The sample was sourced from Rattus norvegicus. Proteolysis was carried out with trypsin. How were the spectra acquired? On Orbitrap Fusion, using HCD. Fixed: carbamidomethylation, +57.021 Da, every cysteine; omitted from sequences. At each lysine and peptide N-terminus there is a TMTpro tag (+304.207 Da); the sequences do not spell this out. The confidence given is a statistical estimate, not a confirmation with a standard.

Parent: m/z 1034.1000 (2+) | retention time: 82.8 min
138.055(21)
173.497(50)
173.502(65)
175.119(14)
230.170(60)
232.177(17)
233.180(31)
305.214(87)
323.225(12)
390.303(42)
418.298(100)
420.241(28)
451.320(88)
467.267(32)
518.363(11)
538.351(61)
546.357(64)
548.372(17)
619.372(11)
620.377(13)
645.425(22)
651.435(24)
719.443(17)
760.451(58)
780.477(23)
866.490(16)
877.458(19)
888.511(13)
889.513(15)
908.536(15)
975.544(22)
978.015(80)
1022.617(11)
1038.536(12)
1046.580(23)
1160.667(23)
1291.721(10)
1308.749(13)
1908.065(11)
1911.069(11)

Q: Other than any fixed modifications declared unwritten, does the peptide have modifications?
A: Modifications to report: none.

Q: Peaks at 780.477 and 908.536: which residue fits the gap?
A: The difference is 128.059, which corresponds to glutamine (Q), residue mass 128.059.

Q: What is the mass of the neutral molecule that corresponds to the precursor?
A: Using (m/z − 1.00728) × 2, the mass is 2066.185 Da.

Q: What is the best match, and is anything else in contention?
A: LQVDQSALQELSK
Confidence: near certain

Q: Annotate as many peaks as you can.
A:
| m/z | ion |
|---|---|
| 451.320 | y1 |
| 538.351 | y2 |
| 651.435 | y3 |
| 780.477 | y4 |
| 908.536 | y5 |
| 418.298 | b1 |
| 546.357 | b2 |
| 645.425 | b3 |
| 760.451 | b4 |
| 888.511 | b5 |
| 975.544 | b6 |
| 1046.580 | b7 |
| 390.303 | a1 |
| 518.363 | a2 |
| 305.214 | intact tag |

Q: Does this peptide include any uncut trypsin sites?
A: No.

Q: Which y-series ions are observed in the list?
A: y1, y2, y3, y4 and y5.